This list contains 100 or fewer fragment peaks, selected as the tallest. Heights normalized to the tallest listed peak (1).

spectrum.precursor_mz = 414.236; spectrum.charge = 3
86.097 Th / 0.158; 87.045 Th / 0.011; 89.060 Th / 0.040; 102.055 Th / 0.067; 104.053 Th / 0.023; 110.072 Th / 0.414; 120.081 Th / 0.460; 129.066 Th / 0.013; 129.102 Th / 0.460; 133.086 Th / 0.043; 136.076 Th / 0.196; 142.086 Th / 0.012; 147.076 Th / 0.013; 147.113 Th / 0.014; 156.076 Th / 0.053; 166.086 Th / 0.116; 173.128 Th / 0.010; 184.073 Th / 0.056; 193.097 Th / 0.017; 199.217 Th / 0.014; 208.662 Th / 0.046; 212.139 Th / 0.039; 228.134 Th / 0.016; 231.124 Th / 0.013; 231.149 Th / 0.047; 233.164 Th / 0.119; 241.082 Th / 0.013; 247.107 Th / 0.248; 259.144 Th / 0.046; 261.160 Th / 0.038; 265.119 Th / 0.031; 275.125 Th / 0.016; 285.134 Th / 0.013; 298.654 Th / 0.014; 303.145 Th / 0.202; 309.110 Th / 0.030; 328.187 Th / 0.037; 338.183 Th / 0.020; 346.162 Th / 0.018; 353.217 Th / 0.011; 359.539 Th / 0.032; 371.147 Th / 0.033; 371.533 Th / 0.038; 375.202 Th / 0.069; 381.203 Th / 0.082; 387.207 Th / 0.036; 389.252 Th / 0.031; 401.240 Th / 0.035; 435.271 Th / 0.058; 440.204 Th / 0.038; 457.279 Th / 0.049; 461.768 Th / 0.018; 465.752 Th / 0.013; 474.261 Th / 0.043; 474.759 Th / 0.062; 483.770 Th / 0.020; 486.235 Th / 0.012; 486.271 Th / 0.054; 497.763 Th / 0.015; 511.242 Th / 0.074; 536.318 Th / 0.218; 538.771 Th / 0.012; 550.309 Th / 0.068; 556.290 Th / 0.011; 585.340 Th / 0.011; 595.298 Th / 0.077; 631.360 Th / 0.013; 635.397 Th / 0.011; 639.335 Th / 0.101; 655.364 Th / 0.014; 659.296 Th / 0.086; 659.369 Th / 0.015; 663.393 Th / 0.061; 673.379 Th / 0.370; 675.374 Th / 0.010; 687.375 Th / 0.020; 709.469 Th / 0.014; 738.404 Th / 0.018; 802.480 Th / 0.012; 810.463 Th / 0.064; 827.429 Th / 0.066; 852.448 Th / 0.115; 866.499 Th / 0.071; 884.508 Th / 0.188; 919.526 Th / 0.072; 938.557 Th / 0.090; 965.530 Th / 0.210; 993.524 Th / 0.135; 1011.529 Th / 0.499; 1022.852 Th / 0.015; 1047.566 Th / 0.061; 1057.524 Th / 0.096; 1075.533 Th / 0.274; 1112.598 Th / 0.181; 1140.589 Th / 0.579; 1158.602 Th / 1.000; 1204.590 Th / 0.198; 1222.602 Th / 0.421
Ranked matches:
- KFINVKAHHF, probability 99%
Molecular formula: C60H89N17O12
Calculated monoisotopic mass: 1239.6877 Da
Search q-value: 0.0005
Residues the ladder does not order: none
Annotation: 166.086 y1 | 303.145 y2 | 440.204 y3 | 511.242 y4 | 639.335 y5 | 738.404 y6 | 852.448 y7 | 965.530 y8 | 1112.598 y9 | 389.252 b3 | 938.557 b8 | 285.134 y2-18 | 474.759 y8-17^2+ | 259.144 b2-17 | 486.271 b4-17 | 585.340 b5-17 | 346.162 int(AHH) | 375.202 int(FIN) | 474.261 int(KAHH) | 86.097 Imm-L/I | 110.072 Imm-H | 120.081 Imm-F
Probably mixed in: EYM(+15.99)KHTRLF (3+, m/z 414.21): 435.271 y3 | 536.318 y4 | 673.379 y5 | 1075.533 b8

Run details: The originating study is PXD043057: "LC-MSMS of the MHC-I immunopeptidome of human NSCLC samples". The sample comes from Homo sapiens. The peptides were not produced by a protease digestion step. The instrument in this experiment was orbitrap.